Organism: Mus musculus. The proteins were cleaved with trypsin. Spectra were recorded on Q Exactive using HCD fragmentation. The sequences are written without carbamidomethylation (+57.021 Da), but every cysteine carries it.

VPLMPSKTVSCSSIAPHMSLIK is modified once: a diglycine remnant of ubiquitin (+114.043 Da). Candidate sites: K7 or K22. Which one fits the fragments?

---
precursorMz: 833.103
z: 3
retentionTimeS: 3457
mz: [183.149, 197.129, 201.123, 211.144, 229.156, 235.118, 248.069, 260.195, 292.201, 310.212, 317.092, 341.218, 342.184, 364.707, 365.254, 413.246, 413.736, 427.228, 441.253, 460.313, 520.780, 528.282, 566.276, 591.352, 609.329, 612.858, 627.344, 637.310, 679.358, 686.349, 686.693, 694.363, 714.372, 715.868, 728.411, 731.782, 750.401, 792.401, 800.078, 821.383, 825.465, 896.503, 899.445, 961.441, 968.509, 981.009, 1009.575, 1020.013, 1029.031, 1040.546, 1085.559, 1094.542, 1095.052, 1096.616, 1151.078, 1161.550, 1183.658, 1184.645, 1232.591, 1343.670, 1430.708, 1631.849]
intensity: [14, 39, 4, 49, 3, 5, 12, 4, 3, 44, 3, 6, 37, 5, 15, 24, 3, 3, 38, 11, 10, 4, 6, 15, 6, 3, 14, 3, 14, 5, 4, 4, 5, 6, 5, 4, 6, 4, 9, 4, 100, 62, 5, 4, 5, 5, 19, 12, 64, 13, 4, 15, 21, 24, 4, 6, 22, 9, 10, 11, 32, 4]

The site is K7: VPLMPSK[GG]TVSCSSIAPHMSLIK. Putting the modification on K7 matches y7 at 825.465, y8 at 896.503 and y13 at 1430.708; putting it on K22 does not.

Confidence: 99%
Identified fragments: y7 at 825.47, y18^2+ at 1029.03, y8 at 896.50, int. PL at 211.14, b3 at 310.21, b2 at 197.13, b4 at 441.25, int. PLM at 342.18, y13 at 1430.71, y10 at 1096.62, y11 at 1183.66, y19^2+ isotope at 1095.05, y9 at 1009.58, y5 at 591.35, y19^2+ at 1094.54, int. PHMSLI at 679.36, int. PL-CO at 183.15, int. PSK[GG]TV at 627.34, int. SC at 248.07, y18-H2O^2+ at 1020.01, y4 at 460.31, y12 at 1343.67, y21^3+ at 800.08, int. PHMSL at 566.28, y13^2+ at 715.87, y6 at 728.41, y6^2+ at 364.71, b8 at 968.51, int. PSK[GG]TVS at 714.37, int. PH at 235.12, int. TV at 201.12, b14-H2O^2+ at 792.40, y2 at 260.20, y20^2+ at 1151.08, y19-H2O^2+ at 1085.56, int. PSK[GG] at 427.23, b3-H2O at 292.20